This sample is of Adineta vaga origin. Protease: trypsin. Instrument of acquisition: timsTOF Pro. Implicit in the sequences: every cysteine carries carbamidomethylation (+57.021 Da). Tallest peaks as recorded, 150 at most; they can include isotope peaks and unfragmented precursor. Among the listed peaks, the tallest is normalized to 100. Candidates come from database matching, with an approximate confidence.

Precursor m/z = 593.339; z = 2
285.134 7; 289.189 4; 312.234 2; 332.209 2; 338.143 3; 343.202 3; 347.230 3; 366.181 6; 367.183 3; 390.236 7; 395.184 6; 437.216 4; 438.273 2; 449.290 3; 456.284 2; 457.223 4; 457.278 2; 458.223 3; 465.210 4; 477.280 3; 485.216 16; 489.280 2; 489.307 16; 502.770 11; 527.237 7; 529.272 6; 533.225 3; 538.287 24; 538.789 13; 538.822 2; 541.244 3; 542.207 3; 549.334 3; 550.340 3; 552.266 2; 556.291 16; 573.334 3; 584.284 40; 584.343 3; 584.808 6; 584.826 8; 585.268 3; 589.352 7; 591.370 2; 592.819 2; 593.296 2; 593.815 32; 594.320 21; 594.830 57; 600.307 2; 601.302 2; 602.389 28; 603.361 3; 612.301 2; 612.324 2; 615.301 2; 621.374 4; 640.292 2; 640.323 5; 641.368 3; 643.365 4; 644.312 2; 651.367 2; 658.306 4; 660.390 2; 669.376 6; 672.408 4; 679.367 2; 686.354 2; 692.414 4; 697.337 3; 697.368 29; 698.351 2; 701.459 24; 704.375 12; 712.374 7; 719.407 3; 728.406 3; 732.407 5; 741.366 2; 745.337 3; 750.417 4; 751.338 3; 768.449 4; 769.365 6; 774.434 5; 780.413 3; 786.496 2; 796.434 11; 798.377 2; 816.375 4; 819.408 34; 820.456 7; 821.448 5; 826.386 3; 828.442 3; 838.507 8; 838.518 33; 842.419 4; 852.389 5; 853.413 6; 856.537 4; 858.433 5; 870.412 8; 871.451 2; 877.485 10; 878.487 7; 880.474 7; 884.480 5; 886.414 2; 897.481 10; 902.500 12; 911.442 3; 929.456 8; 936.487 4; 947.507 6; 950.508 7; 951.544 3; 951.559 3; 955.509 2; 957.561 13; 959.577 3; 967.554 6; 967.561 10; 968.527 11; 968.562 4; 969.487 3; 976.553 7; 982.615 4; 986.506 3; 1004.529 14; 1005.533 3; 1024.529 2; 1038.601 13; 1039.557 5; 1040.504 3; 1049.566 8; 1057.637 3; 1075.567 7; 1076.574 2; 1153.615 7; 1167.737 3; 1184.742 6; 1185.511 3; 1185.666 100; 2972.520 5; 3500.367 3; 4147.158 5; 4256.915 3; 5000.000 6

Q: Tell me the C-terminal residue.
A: Lysine (K).

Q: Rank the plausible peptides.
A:
#1 FAEHVIVTAAK, probability 0.99

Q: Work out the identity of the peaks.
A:
- 289.189: y3+
- 343.202: int. VTAA
- 366.181: int. EHV
- 390.236: y4+
- 437.216: int. AEHV
- 449.290: int. HVIV
- 457.223: a4+
- 485.216: b4+
- 489.307: y5+
- 556.291: a5+
- 584.284: b5+
- 584.343: precursor-H2O++
- 584.826: precursor-NH3++
- 602.389: y6+
- 669.376: a6+
- 679.367: b6-H2O+
- 697.368: b6+
- 701.459: y7+
- 768.449: a7+
- 796.434: b7+
- 838.518: y8+
- 897.481: b8+
- 950.508: b9-H2O+
- 967.554: y9+
- 968.527: b9+
- 968.562: y9+ isotope
- 1038.601: y10+
- 1039.557: b10+
- 1185.666: precursor+

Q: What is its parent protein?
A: Uncharacterized protein (XAT740_LOCUS13487, A0A814H9A1, Adineta ricciae), residues 389 to 399 (other genes whose proteins hold it: 3).